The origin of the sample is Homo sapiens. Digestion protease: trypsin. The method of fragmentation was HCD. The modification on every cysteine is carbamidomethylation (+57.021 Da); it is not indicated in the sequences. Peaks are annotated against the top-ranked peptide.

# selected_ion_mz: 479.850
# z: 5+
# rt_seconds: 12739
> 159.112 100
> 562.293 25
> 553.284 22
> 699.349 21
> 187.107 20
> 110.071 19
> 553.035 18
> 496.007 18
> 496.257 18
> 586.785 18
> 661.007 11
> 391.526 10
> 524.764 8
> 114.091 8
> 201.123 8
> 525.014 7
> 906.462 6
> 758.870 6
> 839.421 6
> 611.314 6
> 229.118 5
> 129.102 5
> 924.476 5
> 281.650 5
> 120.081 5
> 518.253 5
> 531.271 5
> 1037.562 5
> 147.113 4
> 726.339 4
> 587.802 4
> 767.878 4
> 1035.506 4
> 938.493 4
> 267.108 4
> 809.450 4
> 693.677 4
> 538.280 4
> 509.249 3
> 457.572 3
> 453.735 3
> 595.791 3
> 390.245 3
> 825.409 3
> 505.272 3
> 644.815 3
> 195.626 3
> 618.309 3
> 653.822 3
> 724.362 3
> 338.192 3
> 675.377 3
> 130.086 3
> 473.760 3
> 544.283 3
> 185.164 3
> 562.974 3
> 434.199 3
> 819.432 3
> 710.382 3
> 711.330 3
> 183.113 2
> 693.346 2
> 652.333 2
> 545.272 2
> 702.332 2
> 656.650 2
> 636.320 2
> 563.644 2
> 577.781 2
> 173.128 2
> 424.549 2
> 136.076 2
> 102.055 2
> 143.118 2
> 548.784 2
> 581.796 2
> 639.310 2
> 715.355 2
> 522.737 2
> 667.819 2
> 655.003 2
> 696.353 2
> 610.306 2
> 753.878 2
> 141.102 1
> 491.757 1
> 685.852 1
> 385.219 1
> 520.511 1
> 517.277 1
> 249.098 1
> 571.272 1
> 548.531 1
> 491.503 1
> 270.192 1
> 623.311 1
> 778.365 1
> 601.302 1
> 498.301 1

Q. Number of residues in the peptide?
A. Residue count: 22.

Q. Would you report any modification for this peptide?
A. Negative.

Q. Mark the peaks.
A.
- 147.113: y1
- 390.245: y3
- 195.626: y3++
- 505.272: y4
- 562.293: y5
- 281.650: y5++
- 675.377: y6
- 338.192: y6++
- 819.432: y8
- 906.462: y9
- 453.735: y9++
- 1035.506: y10
- 518.253: y10++
- 586.785: y11++
- 391.526: y11+++
- 636.320: y12++
- 424.549: y12+++
- 685.852: y13++
- 457.572: y13+++
- 623.311: y17+++
- 661.007: y18+++
- 699.349: y19+++
- 187.107: b2
- 545.272: b15+++
- 129.102: y1-H2O
- 130.086: y1-NH3
- 544.283: y5-H2O
- 509.249: y10-H2O++
- 577.781: y11-H2O++
- 159.112: a2
- 173.128: internal SL-CO
- 183.113: internal SL-H2O
- 201.123: internal SL
- 229.118: internal ID
- 249.098: internal HE-H2O
- 267.108: internal HE
- 270.192: internal LR
- 385.219: internal DLR
- 498.301: internal IDLR
- 102.055: imm E
- 110.071: imm H

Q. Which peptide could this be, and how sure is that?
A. SVIDLRPEDVVHESGSLGDRSK
Chance of being right: 99%